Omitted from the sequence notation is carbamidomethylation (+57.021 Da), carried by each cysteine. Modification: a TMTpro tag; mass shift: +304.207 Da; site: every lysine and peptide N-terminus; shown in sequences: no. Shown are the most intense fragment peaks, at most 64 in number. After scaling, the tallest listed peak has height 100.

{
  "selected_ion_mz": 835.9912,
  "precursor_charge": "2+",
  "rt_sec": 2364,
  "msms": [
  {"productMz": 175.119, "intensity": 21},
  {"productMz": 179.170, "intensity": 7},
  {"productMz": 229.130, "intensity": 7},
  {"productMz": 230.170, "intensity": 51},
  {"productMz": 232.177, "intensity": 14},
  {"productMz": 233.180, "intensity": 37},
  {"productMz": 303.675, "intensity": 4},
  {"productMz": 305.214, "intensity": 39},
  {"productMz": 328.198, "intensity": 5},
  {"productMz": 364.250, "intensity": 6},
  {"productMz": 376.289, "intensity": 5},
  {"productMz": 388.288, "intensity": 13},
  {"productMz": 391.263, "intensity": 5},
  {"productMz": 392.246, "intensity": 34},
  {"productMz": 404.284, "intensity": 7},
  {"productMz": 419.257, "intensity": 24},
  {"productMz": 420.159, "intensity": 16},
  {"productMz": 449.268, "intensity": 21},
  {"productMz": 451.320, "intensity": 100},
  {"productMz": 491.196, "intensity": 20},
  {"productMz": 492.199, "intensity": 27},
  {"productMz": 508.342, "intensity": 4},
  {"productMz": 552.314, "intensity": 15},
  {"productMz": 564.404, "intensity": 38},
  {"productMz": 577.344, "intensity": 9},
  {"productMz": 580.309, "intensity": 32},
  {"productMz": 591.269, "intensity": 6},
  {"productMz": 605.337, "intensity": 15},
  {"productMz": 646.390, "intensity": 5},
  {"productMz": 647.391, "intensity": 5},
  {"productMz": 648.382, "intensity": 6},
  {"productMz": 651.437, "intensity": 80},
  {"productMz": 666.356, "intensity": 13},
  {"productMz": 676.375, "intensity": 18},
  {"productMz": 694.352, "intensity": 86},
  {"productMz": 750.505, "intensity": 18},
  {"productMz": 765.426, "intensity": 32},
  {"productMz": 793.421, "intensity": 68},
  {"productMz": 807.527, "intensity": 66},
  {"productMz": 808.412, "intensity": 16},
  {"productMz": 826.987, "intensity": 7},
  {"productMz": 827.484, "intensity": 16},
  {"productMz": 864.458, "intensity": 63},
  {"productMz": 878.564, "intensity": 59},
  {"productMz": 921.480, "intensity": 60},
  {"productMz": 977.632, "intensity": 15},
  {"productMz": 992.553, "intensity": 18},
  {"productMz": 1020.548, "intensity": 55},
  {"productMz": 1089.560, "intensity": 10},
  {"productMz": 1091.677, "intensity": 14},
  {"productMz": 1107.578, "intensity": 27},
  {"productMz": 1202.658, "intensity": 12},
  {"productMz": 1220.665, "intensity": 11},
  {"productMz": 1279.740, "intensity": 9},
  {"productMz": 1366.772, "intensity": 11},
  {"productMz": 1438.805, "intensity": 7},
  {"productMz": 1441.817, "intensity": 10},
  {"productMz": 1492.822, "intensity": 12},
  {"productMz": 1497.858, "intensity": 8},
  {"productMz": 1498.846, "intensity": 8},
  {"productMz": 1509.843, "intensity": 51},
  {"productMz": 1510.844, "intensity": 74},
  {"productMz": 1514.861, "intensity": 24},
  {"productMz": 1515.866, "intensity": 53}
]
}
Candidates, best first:
  SGMNVAGVSLK (prob. 0.99)
Theoretical neutral mass: 1669.9682 Da; Mass error: -0.2 ppm; Matched intensity: 63%; Precursor neutral mass: 1669.968 Da; Peptide ends: one end was not made by the enzyme
Peak identities: tag ion = 305.214, a1 = 364.250, b1 = 392.246, b2 = 449.268, y1 = 451.320, a3 = 552.314, y2 = 564.404, b3 = 580.309, y3 = 651.437, a4 = 666.356, b4 = 694.352, y4 = 750.505, a5 = 765.426, b5 = 793.421, y5 = 807.527, precursor-H2O++ = 826.987, precursor-NH3++ = 827.484, b6 = 864.458, y6 = 878.564, b7 = 921.480, y7 = 977.632, a8 = 992.553, b8 = 1020.548, b9-H2O = 1089.560, y8 = 1091.677, b9 = 1107.578, b10-H2O = 1202.658, b10 = 1220.665, y10 = 1279.740

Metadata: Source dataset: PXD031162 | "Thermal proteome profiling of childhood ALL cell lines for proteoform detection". The sample was prepared from Homo sapiens. Conditions of this sample: material: cells; health: childhood B cell precursor acute lymphoblastic leukemia; extract: soluble protein after heat treatment; fraction: 56. The enzyme used for digestion was trypsin. The mass spectrometer used was Q Exactive HF, with HCD as the fragmentation method.